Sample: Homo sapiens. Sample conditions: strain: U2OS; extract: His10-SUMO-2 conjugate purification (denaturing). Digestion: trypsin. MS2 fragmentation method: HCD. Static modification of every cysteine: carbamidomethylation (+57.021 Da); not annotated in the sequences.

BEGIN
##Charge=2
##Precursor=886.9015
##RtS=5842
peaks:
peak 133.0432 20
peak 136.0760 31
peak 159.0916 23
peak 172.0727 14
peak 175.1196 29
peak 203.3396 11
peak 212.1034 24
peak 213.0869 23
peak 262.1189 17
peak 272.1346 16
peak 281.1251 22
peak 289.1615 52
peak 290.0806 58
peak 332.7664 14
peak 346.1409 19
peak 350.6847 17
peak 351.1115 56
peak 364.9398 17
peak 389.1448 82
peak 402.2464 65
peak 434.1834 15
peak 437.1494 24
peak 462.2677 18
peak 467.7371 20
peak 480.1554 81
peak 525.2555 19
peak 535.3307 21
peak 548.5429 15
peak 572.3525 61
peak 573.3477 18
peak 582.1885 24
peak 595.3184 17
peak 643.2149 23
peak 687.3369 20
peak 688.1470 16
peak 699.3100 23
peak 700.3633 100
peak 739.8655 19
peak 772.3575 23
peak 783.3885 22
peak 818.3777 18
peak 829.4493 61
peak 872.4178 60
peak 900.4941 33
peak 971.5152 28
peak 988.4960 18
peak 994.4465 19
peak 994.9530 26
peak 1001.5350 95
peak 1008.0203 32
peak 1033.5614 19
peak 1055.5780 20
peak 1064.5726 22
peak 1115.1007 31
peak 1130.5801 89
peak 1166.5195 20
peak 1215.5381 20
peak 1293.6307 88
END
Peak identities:
m/z 175.12: y1
m/z 289.16: y2
m/z 402.25: y3
m/z 572.35: y5
m/z 829.45: y7
m/z 900.49: y8
m/z 1001.54: y9
m/z 1130.58: y10
m/z 1293.63: y11
m/z 351.11: b2
m/z 480.16: b3
m/z 643.21: b4
m/z 272.13: y2-NH3
m/z 290.08: internal CE
m/z 582.19: internal CEYE
m/z 133.04: immonium C(cam)
m/z 136.08: immonium Y
Top hit: [Carbamyl]-FCEYETAEQGLLNR, 0.99
Formula: C75H113N21O27S
Intensity explained: 47%
Neutral mass: 1771.788 Da
Stretches of unproven order: F1-C2, E8-Q9, G10-L11